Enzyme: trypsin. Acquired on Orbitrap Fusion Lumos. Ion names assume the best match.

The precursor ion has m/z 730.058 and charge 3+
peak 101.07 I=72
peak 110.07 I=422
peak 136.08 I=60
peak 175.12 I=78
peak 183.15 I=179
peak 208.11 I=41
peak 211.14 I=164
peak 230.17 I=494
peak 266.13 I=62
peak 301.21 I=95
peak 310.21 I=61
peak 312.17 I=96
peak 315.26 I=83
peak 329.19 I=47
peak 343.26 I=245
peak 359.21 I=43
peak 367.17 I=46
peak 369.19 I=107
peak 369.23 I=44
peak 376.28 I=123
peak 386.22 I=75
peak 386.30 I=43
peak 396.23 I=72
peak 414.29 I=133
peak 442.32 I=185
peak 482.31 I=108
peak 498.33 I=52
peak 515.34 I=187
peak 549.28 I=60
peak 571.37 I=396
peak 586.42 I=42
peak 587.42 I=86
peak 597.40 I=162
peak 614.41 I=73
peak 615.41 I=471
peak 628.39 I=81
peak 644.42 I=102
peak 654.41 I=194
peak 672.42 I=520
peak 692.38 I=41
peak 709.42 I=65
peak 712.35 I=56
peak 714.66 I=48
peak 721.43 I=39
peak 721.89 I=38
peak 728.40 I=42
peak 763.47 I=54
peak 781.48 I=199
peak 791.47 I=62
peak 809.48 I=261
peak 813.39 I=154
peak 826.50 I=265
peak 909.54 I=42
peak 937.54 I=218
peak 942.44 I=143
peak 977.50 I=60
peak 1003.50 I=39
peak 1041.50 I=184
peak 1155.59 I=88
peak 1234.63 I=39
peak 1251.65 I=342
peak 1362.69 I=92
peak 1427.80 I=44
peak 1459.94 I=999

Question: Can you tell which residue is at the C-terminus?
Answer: It is arginine (R).

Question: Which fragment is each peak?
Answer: 175.12 -> y1 +R | 329.19 -> y3 +PG | 386.22 -> y4 +G | 549.28 -> y5 +Y | 712.35 -> y6 +Y | 813.39 -> y7 +T | 942.44 -> y8 +E | 1041.50 -> y9 +V | 1251.65 -> y11 +PI | 343.26 -> b1 +(+229.16)-I | 442.32 -> b2 +V | 571.37 -> b3 +E | 672.42 -> b4 +T | 809.48 -> b5 +H | 937.54 -> b6 +Q | 312.17 -> y3-NH3 | 369.19 -> y4-NH3 | 1362.69 -> y12-NH3 | 654.41 -> b4-H2O | 791.47 -> b5-H2O | 396.23 -> b5-H2O++ | 315.26 -> a1 | 644.42 -> a4 | 781.48 -> a5 | 909.54 -> a6 | 183.15 -> internal PI-CO | 211.14 -> internal PI | 266.13 -> internal HQ | 310.21 -> internal PIV | 367.17 -> internal THQ | 101.07 -> immonium Q | 110.07 -> immonium H | 136.08 -> immonium Y | 230.17 -> tag ion

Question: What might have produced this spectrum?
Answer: (+229.16)-IVETHQPIVETYYGPGR - 99%

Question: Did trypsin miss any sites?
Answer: No site was missed.

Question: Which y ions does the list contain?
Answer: y1, y3, y4, y5, y6, y7, y8, y9 and y11.

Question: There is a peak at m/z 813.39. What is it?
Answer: m/z 813.39 is due to y7, that is, the last 7 residues (TYYGPGR), charge 1+.

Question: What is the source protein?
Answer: Conserved oligomeric Golgi complex subunit 4 (COG4, A0A8C0REW2), residues 285 to 301.